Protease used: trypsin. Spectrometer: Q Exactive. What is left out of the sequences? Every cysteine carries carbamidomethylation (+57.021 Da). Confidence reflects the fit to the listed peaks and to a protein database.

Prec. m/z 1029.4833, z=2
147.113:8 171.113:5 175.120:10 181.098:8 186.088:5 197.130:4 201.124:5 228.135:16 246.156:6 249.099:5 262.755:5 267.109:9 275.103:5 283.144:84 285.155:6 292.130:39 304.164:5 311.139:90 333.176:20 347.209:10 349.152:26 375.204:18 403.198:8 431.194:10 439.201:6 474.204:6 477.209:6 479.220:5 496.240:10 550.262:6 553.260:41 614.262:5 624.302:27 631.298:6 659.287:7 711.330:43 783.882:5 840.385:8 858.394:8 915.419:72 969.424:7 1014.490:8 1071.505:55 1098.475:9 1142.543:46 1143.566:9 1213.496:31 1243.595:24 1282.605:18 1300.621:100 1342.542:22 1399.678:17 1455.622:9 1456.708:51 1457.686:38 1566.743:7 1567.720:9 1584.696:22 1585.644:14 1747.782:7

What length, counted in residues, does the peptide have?
20 amino acid residues.

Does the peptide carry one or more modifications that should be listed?
None.

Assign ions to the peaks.
y14 1300.621; b2 311.139; a2 283.144; y9 915.419; y11 1071.505; y16 1456.708; y12 1142.543; y7 711.330; y5 553.260; int. YQ 292.130; y6 624.302; int. YQG 349.152; y13 1243.595; y3 333.176; y14-H2O 1282.605; y15 1399.678; int. AGV 228.135; y4 496.240; y17-NH3 1567.720; y1 147.113; y10 1014.490; y8-H2O 840.385; y8 858.394; y17-H2O 1566.743; b5 659.287; int. QGV 285.155; b3 474.204; y4-NH3 479.220; y17-H2O^2+ 783.882; int. VGF 304.164; int. QG 186.088

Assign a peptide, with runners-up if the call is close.
#1 YFYQGVGTAGVGFSAGYGEK (confident)

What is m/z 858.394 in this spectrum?
The identity of the m/z 858.394 peak is y8: the last 8 residues (FSAGYGEK), charge 1+.

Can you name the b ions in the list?
b2, b3 and b5.

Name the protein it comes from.
Outer membrane protein beta-barrel domain-containing protein (MXAN_2562, Q1D992), residues 99 to 118.